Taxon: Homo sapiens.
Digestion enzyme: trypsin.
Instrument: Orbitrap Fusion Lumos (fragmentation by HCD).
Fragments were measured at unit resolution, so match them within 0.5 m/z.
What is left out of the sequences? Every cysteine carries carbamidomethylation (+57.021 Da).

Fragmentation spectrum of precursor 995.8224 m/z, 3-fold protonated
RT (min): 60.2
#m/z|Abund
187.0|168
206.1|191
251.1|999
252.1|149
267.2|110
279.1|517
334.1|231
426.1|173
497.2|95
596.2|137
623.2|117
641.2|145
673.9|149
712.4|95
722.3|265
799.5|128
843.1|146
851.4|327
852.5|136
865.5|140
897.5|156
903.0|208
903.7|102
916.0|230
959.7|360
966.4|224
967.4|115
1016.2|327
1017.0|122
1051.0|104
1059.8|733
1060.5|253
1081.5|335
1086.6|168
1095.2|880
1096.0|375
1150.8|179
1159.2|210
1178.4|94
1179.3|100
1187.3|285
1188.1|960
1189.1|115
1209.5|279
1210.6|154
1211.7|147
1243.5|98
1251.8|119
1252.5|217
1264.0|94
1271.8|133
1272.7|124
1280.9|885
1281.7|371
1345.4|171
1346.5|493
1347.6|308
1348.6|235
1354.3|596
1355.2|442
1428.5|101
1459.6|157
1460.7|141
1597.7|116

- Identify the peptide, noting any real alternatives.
  MFFGEGQASLSFSHLHKDDEGLYTLR - 90%

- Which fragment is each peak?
  a2 = 251.1 | b2 = 279.1 | b3 = 426.1 | a6 = 641.2 | y11++ or b18+++ = 673.9 | b19+++ = 712.4 | y6 = 722.3 | y7 = 851.4 | y7 iso1 = 852.5 | y15++ = 916.0 | y16++ = 959.7 | y8 = 966.4 | y8 iso1 = 967.4 | y17++ = 1016.2 | y18-NH3++ or y18-H2O++ = 1051.0 | y18++ = 1059.8 | y9 = 1081.5 | y19++ = 1095.2 | y20++ = 1159.2 | y21++ = 1187.3 | y10 = 1209.5 | y10 iso1 = 1210.6 | y22-NH3++ or y22-H2O++ = 1243.5 | y22++ = 1252.5 | y23++ = 1280.9 | y11 = 1346.5 | y11 iso1 = 1347.6 | y24++ = 1354.3 | y12 = 1459.6 | y12 iso1 = 1460.7

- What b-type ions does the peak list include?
  b2, b3 and b19.